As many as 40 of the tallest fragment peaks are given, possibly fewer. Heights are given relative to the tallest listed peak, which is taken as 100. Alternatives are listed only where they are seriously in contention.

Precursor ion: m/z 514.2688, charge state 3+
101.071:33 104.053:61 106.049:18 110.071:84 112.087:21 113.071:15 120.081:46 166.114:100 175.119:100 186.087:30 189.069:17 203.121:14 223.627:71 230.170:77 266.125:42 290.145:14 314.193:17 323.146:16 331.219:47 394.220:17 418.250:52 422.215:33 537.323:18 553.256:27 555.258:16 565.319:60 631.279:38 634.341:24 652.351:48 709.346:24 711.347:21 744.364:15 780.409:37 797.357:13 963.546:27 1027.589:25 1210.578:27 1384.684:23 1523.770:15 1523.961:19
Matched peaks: 101.071 is Imm-Q | 112.087 is Imm-R-NH3 | 120.081 is Imm-F | 166.114 is y2++ | 175.119 is y1 | 223.627 is y3++ | 230.170 is cleaved tag | 314.193 is y2-NH3 | 331.219 is b1 | 418.250 is b2 | 537.323 is a3 | 565.319 is b3 | 631.279 is y5-NH3 | 634.341 is b4-H2O | 652.351 is b4 | 744.364 is y6-NH3 | 780.409 is b5 | 1210.578 is b9
Candidate: [TMT6plex]-TSFSQISDDRR
Reliability: almost certain
Mods: a TMT 6/10/11-plex tag on the N-terminus; Calculated mass: 1539.7844 Da; Mass error: +0.1 ppm; Intensity explained: 59%; Bonds covered: 8 of 10; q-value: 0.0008; Measured neutral mass: 1539.785 Da; Order not fixed by the main ion series: I6-D8

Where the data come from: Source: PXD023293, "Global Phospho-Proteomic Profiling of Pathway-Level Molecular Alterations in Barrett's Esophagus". The sample analysed here came from Homo sapiens. Sample conditions: material: esophageal biopsy; multiplexed: Barrett's esophagus, paired adjacent normal and non-Barrett's control biopsies. The proteins underwent trypsin digestion. Instrument | Q Exactive HF-X. Multiply charged fragments may be listed at their singly charged m/z, since the data were charge-deconvoluted.